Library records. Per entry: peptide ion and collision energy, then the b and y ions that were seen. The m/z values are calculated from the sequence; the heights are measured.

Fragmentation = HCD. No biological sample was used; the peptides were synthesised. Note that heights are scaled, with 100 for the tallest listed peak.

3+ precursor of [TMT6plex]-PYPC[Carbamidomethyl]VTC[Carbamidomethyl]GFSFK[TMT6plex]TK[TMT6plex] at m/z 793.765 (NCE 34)
376.276; 31 y1
417.794; 5 y3^2+
477.323; 18 y2
490.286; 56 b2
491.328; 7 y4^2+
534.845; 15 y5^2+
608.379; 7 y6^2+
636.889; 10 y7^2+
716.905; 12 y8^2+
747.370; 8 b4
767.429; 14 y9^2+
816.963; 9 y10^2+
834.581; 9 y3
846.438; 9 b5
896.978; 4 y11^2+
945.505; 100 y12^2+
947.486; 5 b6
951.986; 8 b12^2+
981.650; 7 y4
1002.510; 6 b13^2+
1027.036; 8 y13^2+
1068.682; 10 y5
1164.538; 5 b8
1272.772; 6 y7
1432.802; 5 y8

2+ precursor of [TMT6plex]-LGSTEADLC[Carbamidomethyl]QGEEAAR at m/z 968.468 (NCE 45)
175.119; 100 y1
246.156; 14 y2
317.193; 38 y3
343.254; 45 b1
400.276; 30 b2
446.236; 25 y4
487.308; 28 b3
575.278; 7 y5
588.355; 19 b4
632.300; 13 y6
717.398; 40 b5
760.358; 5 y7
788.435; 15 b6
903.462; 100 b7
920.389; 6 y8
1016.546; 7 b8
1033.473; 28 y9
1219.537; 4 y11

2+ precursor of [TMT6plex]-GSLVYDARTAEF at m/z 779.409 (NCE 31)
166.086; 1 y1
287.192; 6 b1
295.129; 1 y2
374.224; 8 b2
487.308; 13 b3
546.306; 8 b8^2+
586.376; 19 b4
596.830; 3 b9^2+
623.315; 1 y5
632.348; 3 b10^2+
694.352; 100 y6
696.870; 20 b11^2+
749.440; 7 b5
809.379; 2 y7
864.466; 82 b6
935.504; 4 b7
972.442; 5 y8
1071.510; 3 y9
1184.595; 2 y10
1271.627; 1 y11

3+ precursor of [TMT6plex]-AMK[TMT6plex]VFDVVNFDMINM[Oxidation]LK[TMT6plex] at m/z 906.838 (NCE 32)
301.207; 3 b1
376.276; 25 y1
395.257; 4 b3^2+
432.248; 3 b2
444.791; 5 b4^2+
489.360; 14 y2
518.325; 10 b5^2+
575.838; 100 b6^2+
625.373; 41 b7^2+
636.395; 5 y3
674.907; 44 b8^2+
731.928; 42 b9^2+
750.438; 24 y4
805.462; 19 b10^2+
862.976; 90 b11^2+
928.496; 34 b12^2+
985.038; 13 b13^2+
994.563; 6 y6
1042.060; 2 b14^2+
1109.590; 5 y7
1150.669; 6 b6
1348.806; 2 b8
1370.701; 6 y9

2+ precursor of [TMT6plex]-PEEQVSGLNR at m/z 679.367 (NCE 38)
175.119; 100 y1
289.162; 11 y2
327.223; 3 b1
402.246; 5 y3
456.266; 53 b2
459.267; 17 y4
546.299; 26 y5
585.308; 46 b3
645.368; 19 y6
713.367; 81 b4
773.426; 41 y7
812.435; 44 b5
899.467; 24 b6
902.469; 37 y8
956.489; 49 b7
1031.512; 12 y9
1069.573; 22 b8

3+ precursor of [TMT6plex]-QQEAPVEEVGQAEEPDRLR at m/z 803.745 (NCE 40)
175.119; 28 y1
222.656; 29 y3^2+
288.203; 15 y2
328.696; 23 y5^2+
358.229; 21 b1
393.217; 8 y6^2+
444.304; 18 y3
457.738; 2 y7^2+
486.287; 18 b2
493.257; 3 y8^2+
557.286; 2 y9^2+
559.331; 1 y4
585.797; 5 y10^2+
615.330; 55 b3
635.331; 12 y11^2+
656.384; 9 y5
686.367; 100 b4
699.852; 4 y12^2+
764.374; 2 y13^2+
783.420; 6 b5
785.426; 4 y6
862.434; 9 y15^2+
882.488; 22 b6
897.953; 6 y16^2+
914.469; 3 y7
962.474; 2 y17^2+
985.506; 4 y8
1011.531; 21 b7
1026.503; 3 y18^2+
1061.516; 3 b17^2+
1113.565; 4 y9
1118.058; 4 b18^2+
1140.573; 22 b8
1170.586; 6 y10
1239.642; 3 b9
1269.655; 2 y11
1296.663; 3 b10
1398.697; 1 y12
1424.722; 1 b11

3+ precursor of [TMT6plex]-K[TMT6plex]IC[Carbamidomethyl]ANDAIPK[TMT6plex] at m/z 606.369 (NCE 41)
237.168; 5 y2^2+
294.218; 6 b1^2+
350.760; 3 b2^2+
376.276; 14 y1
430.775; 10 b3^2+
466.294; 3 b4^2+
473.328; 74 y2
523.315; 8 b5^2+
580.829; 100 b6^2+
586.413; 4 y3
587.428; 6 b1
615.839; 1 y9^2+
616.347; 25 b7^2+
657.450; 4 y4
672.889; 4 b8^2+
700.512; 2 b2
772.477; 1 y5
860.543; 1 b3
886.520; 1 y6
1160.650; 12 b6
1230.671; 1 y9
1231.687; 7 b7
1344.771; 2 b8

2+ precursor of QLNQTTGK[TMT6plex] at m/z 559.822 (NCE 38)
242.150; 18 b2
356.193; 15 b3
376.276; 21 y1
433.297; 91 y2
484.251; 5 b4
534.345; 100 y3
635.393; 91 y4
763.451; 20 y5
877.494; 46 y6

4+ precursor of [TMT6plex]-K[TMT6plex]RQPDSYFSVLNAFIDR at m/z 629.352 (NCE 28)
175.119; 26 y1
275.653; 4 y4^2+
290.146; 5 y2
361.894; 25 b5^3+
403.230; 22 y3
424.735; 11 y7^2+
445.259; 5 b7^3+
494.282; 12 b8^3+
523.293; 43 b9^3+
550.298; 78 y4
556.315; 43 b10^3+
594.010; 30 b11^3+
621.336; 37 y5
632.024; 46 b12^3+
655.703; 18 b13^3+
667.385; 5 b7^2+
735.378; 84 y6
740.919; 13 b8^2+
784.435; 55 b9^2+
833.969; 100 b10^2+
848.462; 28 y7
890.512; 26 b11^2+
947.531; 9 y8
983.052; 5 b13^2+

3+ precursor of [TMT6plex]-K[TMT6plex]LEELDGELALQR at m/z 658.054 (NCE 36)
175.119; 44 y1
294.218; 19 b1^2+
303.178; 6 y2
350.760; 12 b2^2+
415.281; 44 b3^2+
416.262; 6 y3
479.802; 56 b4^2+
487.299; 12 y4
536.344; 19 b5^2+
593.858; 81 b6^2+
600.383; 25 y5
622.369; 19 b7^2+
686.890; 100 b8^2+
729.425; 12 y6
743.432; 50 b9^2+
778.950; 44 b10^2+
786.447; 75 y7
899.522; 12 b12^2+
901.474; 31 y8
1014.558; 19 y9
1143.600; 19 y10
1272.643; 12 y11
1385.727; 12 y12

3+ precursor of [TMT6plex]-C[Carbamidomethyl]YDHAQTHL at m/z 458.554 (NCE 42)
132.102; 6 y1
269.161; 28 y2
370.208; 8 y3
390.201; 46 b1
403.179; 72 b4^2+
438.697; 15 b5^2+
498.267; 1 y4
502.727; 7 b6^2+
553.264; 15 b2
569.304; 4 y5
668.291; 100 b3
805.350; 10 b4
876.387; 5 b5

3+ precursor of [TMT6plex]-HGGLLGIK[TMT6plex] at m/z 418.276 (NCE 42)
184.118; 23 b1^2+
212.629; 29 b2^2+
241.140; 29 b3^2+
297.682; 2 b4^2+
367.229; 19 b1
376.276; 78 y1
424.251; 17 b2
481.272; 100 b3
489.360; 13 y2
546.381; 44 y3
594.356; 24 b4
659.465; 3 y4
707.440; 2 b5
764.462; 2 b6

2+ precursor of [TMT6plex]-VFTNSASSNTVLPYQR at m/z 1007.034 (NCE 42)
175.119; 64 y1
303.178; 11 y2
329.239; 100 b1
466.241; 4 y3
476.307; 39 b2
563.294; 53 y4
577.355; 16 b3
676.378; 15 y5
691.398; 20 b4
775.446; 7 y6
778.430; 18 b5
849.467; 15 b6
876.494; 5 y7
936.499; 10 b7
990.537; 2 y8
1023.531; 5 b8
1077.569; 3 y9
1137.574; 6 b9
1164.601; 3 y10
1235.638; 4 y11
1238.621; 4 b10
1322.670; 4 y12
1436.713; 2 y13

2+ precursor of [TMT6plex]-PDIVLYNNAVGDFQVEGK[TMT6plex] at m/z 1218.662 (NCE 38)
376.276; 15 y1
433.297; 40 y2
442.250; 100 b2
555.334; 49 b3
562.340; 23 y3
654.402; 50 b4
661.408; 14 y4
767.486; 35 b5
789.467; 6 y5
930.550; 10 b6
936.535; 14 y6
1044.593; 6 b7
1051.562; 3 y7
1108.584; 10 y8
1158.636; 5 b8
1207.652; 3 y9
1229.673; 4 b9
1278.689; 3 y10
1328.741; 2 b10
1392.732; 2 y11
1500.790; 1 b12
1506.775; 1 y12